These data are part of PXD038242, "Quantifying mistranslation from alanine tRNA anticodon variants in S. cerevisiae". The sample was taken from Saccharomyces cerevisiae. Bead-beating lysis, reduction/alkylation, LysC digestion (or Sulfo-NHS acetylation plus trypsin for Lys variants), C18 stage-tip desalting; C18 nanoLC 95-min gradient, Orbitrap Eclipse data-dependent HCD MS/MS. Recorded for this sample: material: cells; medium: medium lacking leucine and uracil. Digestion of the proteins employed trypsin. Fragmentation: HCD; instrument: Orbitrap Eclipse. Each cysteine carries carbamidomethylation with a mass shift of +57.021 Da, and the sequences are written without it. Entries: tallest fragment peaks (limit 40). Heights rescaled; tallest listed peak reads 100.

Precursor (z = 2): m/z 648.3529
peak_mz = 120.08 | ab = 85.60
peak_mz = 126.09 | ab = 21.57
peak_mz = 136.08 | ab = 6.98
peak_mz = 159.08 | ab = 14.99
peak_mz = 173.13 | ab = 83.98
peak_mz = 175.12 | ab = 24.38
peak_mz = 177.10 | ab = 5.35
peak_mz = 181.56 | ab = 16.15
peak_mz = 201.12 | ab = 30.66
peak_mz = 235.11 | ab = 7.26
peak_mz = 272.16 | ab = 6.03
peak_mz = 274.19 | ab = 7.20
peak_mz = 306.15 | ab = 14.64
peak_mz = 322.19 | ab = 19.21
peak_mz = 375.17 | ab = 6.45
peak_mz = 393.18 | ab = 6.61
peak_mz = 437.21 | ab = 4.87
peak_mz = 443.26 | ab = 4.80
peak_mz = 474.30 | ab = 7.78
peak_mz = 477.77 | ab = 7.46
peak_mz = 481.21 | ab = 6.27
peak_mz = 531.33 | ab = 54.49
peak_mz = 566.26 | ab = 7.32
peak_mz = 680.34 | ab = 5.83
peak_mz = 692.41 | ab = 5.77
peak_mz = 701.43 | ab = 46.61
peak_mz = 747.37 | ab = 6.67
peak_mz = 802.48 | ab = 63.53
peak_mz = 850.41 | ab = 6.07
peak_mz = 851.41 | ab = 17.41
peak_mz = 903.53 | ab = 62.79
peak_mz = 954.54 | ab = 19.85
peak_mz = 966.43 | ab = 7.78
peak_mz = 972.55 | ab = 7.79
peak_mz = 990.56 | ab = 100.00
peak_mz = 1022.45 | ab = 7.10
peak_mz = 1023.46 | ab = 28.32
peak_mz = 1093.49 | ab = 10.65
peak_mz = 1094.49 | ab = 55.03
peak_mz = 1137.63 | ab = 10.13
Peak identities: 120.08 is imm(F) | 126.09 is imm(K(ac)-NH3) | 159.08 is b2 | 175.12 is y1 | 235.11 is internal FS | 274.19 is y2 | 306.15 is b3 | 375.17 is b4-H2O | 393.18 is b4 | 443.26 is y8-H2O++ | 474.30 is y4 | 531.33 is y5 | 701.43 is y6 | 747.37 is b7-H2O | 802.48 is y7 | 903.53 is y8 | 972.55 is y9-H2O | 990.56 is y9 | 1137.63 is y10
Assignment: TGFSTTK[Acetyl]GSLVR [0.99]
Modified residues: acetylation on K7
Monoisotopic mass: 1294.6881 Da
Share of listed intensity explained: 61%
Bond coverage: 9 of 11
Organism: Saccharomyces cerevisiae
Precursor neutral mass: 1294.691 Da
Order not fixed by the main ion series: T1-G2, S9-L10
Another precursor seems to contribute: SIAGDGNIEDFR/2 at m/z 647.31, with 201.12 is b2 | 272.16 is b3 | 322.19 is y2 | 437.21 is y3 | 566.26 is y4 | 850.41 is y7 | 1022.45 is y9 | 1093.49 is y10